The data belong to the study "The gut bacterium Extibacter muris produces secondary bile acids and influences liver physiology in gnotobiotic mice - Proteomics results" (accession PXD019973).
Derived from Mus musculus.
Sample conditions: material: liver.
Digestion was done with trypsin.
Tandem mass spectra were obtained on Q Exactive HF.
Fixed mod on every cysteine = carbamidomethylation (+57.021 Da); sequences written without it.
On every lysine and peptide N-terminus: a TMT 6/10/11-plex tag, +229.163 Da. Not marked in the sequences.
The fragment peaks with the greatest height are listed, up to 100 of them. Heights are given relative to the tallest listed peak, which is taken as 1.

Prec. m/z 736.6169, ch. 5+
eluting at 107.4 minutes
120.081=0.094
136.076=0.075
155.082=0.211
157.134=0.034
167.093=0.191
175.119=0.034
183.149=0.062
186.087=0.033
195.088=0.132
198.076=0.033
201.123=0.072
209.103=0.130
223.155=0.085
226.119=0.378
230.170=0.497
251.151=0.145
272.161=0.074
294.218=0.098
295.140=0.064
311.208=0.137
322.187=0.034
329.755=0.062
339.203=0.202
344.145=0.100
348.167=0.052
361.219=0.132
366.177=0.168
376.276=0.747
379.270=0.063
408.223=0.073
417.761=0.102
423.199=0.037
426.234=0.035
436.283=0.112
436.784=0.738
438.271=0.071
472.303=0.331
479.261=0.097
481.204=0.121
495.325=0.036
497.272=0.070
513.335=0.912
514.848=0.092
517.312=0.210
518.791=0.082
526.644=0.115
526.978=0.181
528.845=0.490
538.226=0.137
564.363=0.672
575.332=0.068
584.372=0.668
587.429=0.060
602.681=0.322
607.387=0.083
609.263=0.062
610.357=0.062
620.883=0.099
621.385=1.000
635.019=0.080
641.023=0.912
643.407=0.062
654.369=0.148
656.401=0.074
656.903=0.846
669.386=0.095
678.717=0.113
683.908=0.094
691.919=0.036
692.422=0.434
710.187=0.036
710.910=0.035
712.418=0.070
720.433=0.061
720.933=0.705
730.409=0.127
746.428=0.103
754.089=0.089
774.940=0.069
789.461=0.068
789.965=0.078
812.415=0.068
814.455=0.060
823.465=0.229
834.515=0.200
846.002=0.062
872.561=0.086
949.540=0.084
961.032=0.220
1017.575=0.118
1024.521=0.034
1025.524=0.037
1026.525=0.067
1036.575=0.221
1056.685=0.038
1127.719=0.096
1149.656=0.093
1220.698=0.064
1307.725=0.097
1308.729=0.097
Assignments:
m/z 621.385: b8++
m/z 513.335: y2
m/z 641.023: b15+++
m/z 656.903: b9++
m/z 376.276: y1
m/z 436.784: b4++
m/z 720.933: b11++
m/z 564.363: b7++
m/z 584.372: y3
m/z 230.170: cleaved tag
m/z 528.845: b6++
m/z 692.422: b10++
m/z 226.119: PGA internal
m/z 472.303: b5++
m/z 602.681: b14+++
m/z 823.465: y14++
m/z 1036.575: y7
m/z 961.032: b15++
m/z 155.082: PG internal
m/z 339.203: LPGA internal
m/z 834.515: y5
m/z 167.093: GH-CO internal
m/z 526.978: b12+++ 13C
m/z 366.177: HLD internal
m/z 654.369: y10++
m/z 251.151: HL internal
m/z 361.219: y4++
m/z 195.088: GH internal
m/z 209.103: HA internal
m/z 481.204: HLDD internal
m/z 1017.575: b16++
m/z 526.644: b12+++
m/z 678.717: b16+++
m/z 746.428: y12++
m/z 417.761: y5++
m/z 344.145: LDD internal
m/z 294.218: b1++
m/z 1308.729: y10 13C
m/z 1307.725: y10
m/z 1127.719: b7
m/z 683.908: b10-NH3++
m/z 1149.656: y8
m/z 872.561: b4
m/z 223.155: HL-CO internal
m/z 949.540: y6
m/z 518.791: y7++
m/z 789.965: b12++ 13C
m/z 272.161: ALS internal
m/z 201.123: LS internal
m/z 497.272: PGALSA internal
m/z 712.418: b11-NH3++
m/z 774.940: y13++
m/z 789.461: b12++
m/z 575.332: y8++
m/z 1220.698: y9
m/z 379.270: b3++
m/z 846.002: b13++
m/z 814.455: y14-H2O++
m/z 587.429: b1
m/z 1056.685: b6
m/z 423.199: GHLD internal
m/z 495.325: y2-H2O
m/z 426.234: PGALS internal
m/z 710.910: y11++
m/z 322.187: LHA internal
m/z 186.087: AN internal
Assignment: KVADALANAAGHLDDLPGALSALSDLHAHK (very high)
Modified residues: only the fixed ones
Elemental formula: C154[13C]12H271N42[15N]3O48
Monoisotopic mass: 3678.0462 Da
Mass error: +0.5 ppm
Share of listed intensity explained: 85%
Bonds covered: 28 of 29